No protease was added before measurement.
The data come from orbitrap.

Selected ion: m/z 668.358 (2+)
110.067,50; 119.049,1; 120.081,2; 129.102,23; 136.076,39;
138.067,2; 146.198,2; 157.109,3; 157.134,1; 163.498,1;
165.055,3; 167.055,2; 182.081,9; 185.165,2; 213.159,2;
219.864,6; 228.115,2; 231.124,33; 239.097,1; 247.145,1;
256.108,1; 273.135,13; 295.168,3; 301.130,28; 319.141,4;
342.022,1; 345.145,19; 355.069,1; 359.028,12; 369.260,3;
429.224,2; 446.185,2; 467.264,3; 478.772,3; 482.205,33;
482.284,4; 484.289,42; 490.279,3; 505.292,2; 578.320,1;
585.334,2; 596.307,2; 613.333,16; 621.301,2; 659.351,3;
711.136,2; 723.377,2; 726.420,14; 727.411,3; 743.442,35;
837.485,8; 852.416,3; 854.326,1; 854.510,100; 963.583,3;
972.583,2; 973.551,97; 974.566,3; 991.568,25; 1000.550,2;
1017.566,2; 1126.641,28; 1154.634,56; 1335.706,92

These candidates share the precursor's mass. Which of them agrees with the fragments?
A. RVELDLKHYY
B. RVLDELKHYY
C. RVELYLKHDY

Answer B: RVLDELKHYY.

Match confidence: near certain
Labelled peaks: y1 +Y (182.081); y2 +Y (345.145); y3 +H (482.205); y5 +LK (723.377); b3 +RVL (369.260); b4 +D (484.289); b5 +E (613.333); b6 +L (726.420); b7 +K (854.510); b8 +H (991.568); b9 +Y (1154.634); b4-NH3 (467.264); b5-NH3 (596.307); b7-NH3 (837.485); b8-H2O (973.551); a5 (585.334); a9 (1126.641); precursor-H2O^2+ (659.351); precursor (1335.706); internal VL-CO (185.165); internal VL (213.159); internal HY-CO (273.135); internal HY (301.130); internal KHY (429.224); immonium Y (136.076)